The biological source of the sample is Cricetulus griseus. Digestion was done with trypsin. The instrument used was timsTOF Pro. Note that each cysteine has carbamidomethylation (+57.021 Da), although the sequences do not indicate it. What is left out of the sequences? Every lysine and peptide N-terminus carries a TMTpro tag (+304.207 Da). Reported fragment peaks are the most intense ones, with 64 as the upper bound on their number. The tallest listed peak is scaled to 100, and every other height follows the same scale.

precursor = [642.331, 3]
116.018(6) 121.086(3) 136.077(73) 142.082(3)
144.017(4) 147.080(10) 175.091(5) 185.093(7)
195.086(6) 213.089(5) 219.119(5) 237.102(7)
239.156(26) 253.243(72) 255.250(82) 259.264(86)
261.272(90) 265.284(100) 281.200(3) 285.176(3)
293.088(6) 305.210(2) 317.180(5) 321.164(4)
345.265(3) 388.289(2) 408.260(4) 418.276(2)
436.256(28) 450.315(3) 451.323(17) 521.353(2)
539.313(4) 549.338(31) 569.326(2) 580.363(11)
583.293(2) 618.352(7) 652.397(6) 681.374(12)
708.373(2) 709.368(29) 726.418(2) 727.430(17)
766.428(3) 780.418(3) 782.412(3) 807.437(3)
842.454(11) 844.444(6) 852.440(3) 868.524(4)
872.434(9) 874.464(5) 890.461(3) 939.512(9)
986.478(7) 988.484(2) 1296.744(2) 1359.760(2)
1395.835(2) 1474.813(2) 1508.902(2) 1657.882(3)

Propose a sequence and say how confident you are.
#1 MLCYNPDFEK | confident, 99%

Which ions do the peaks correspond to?
136.08 [immonium Y]; 408.26 [a1+]; 436.26 [b1+]; 451.32 [y1+]; 549.34 [b2+]; 580.36 [y2+]; 681.37 [a3+]; 709.37 [b3+]; 727.43 [y3+]; 842.45 [y4+]; 844.44 [a4+]; 872.43 [b4+]; 939.51 [y5+]; 986.48 [b5+]

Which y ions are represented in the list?
y1, y2, y3, y4 and y5.

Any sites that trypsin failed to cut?
Zero missed sites.